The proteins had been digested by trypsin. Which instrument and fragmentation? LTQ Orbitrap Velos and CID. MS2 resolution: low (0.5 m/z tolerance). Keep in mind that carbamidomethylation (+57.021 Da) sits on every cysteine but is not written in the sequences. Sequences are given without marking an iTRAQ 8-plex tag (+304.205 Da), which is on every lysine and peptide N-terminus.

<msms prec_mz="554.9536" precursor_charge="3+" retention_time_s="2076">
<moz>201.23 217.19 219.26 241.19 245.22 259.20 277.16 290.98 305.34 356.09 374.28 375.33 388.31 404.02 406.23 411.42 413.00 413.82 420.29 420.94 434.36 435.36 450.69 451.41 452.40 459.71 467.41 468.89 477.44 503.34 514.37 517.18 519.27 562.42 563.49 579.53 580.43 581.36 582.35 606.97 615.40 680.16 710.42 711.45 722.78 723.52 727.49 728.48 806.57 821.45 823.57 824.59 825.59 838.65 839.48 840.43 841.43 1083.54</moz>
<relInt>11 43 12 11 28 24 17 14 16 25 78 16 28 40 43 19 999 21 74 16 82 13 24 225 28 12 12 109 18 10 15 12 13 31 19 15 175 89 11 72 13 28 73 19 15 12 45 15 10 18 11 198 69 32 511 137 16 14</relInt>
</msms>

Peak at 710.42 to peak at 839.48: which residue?
The two peaks differ by 129.06; this matches glutamate (E), residue mass 129.04.

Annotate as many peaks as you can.
404.02,y4-H2O(2+)
413.00,y4(2+)
420.29,b4(2+)
434.36,b1
435.36,b1 iso1
451.41,y1
452.40,y1 iso1
562.42,y2-H2O
580.43,y2
710.42,b3
711.45,b3 iso1
727.49,y3
728.48,y3 iso1
824.59,y4
825.59,y4 iso1
839.48,b4
840.43,b4 iso1
1083.54,b6

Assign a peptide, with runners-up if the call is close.
1. EM[+15.9949]EEPFEK	0.99

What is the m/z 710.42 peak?
The ion b3 accounts for m/z 710.42: the first 3 residues (EME), charge 1+.